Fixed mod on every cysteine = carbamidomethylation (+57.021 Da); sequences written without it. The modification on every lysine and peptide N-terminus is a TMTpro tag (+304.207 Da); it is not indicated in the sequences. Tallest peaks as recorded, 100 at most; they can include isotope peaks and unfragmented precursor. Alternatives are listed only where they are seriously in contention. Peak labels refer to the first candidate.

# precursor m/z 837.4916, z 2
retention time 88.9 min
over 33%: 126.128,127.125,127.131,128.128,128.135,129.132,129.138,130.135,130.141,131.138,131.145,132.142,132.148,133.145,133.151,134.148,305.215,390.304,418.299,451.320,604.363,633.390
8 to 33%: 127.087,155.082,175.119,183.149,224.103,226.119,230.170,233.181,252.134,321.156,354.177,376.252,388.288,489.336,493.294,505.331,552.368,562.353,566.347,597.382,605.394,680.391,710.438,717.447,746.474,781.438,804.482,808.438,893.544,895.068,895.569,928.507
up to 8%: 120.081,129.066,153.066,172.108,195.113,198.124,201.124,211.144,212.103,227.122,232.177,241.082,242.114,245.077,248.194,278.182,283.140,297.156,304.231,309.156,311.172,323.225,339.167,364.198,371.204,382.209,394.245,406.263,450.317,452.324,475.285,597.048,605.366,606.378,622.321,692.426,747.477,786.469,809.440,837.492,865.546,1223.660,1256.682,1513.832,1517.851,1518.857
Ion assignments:
  451.320 y1 +K
  566.347 y2 +D
  680.391 y3 +N
  781.438 y4 +T
  928.507 y5 +F
  1256.682 y9
  418.299 b1 +I
  505.331 b2 +S
  562.353 b3 +G
  633.390 b4 +A
  746.474 b5 +L
  893.544 b6 +F
  1223.660 b9 +TND
  390.304 a1
  605.394 a4
  865.546 a6
  837.492 precursor²⁺
  120.081 immonium F
  305.215 tag ion
  126.128 reporter ion
  127.125 reporter ion
  127.131 reporter ion
  128.128 reporter ion
  128.135 reporter ion
  129.132 reporter ion
  129.138 reporter ion
  130.135 reporter ion
  130.141 reporter ion
  131.138 reporter ion
  131.145 reporter ion
  132.142 reporter ion
  132.148 reporter ion
  133.145 reporter ion
  133.151 reporter ion
  134.148 reporter ion
  452.324 y1 iso1
  747.477 b5 iso1
First choice: ISGALFTNDK (firm)
Mods: only the fixed ones
Chemical formula: C63[13C]14H126N14[15N]4O22
Precursor error: +2.5 ppm
Intensity explained: 75%
Bonds covered: 9 of 9
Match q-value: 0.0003
Source protein: Structural maintenance of chromosomes flexible hinge domain-containing protein 1 (Smchd1, Q6P5D8)
Residues: 509-518
Neutral mass: 1672.969 Da
Order not shown by the fragments: none

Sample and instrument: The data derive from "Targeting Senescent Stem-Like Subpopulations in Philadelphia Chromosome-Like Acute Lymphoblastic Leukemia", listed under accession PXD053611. Source organism: Mus musculus. Experimental condition: run type: fraction series; material: leukemia cells from xenograft; health: CRLF2-rearranged Ph-like B-cell acute lymphoblastic leukemia; treatment: ruxolitinib in vivo; extract: TiO2 phosphopeptide enrichment; mixed channels: ruxolitinib 0, 3, 7, 28, 56 days in two xenograft models; fraction: 20. The sample was digested using trypsin. MS/MS on Q Exactive HF, fragmentation by HCD.